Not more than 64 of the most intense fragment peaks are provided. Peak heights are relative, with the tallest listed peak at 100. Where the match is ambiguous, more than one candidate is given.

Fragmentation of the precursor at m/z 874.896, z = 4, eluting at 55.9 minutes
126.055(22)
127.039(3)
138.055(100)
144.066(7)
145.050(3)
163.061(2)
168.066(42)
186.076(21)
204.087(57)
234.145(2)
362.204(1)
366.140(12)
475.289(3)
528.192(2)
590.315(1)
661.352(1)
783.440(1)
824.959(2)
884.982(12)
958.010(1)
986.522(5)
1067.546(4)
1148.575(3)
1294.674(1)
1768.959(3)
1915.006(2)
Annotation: {"y2": 234.145, "y3": 362.204, "y4": 475.289, "y5": 590.315, "y6": 661.352, "ox HexNAc fragment": 138.055, "ox HexNAc fragment": 144.066, "ox HexNAc-2H2O": 168.066, "ox HexNAc-H2O": 186.076, "ox HexNAc": 204.087, "ox HexHexNAc": 366.140, "ox Hex2HexNAc": 528.192, "Y0^2": 783.440, "Y1^2": 884.982, "Y1+Fuc^2": 958.010, "Y2^2": 986.522, "Y3^2": 1067.546, "Y4^2": 1148.575, "Y1": 1768.959, "Y1+Fuc": 1915.006}
Peptide: LHRLN(HexNAc4Hex6Fuc1)ASIADLQSK
How sure: 90%
Alternative assignments: nothing close
Molecular formula: C141H238N26O75 | Calculated mass: 3495.5609 Da | Cleavages seen: 5 of 13 | Residues whose order the peaks leave open: L1-I8, S13-K14

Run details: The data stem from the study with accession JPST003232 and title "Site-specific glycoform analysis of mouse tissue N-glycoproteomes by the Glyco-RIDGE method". The sample derives from Mus musculus. Experimental condition: material: pancreas. Proteins were digested with trypsin. The instrument in this experiment was LTQ Orbitrap Velos.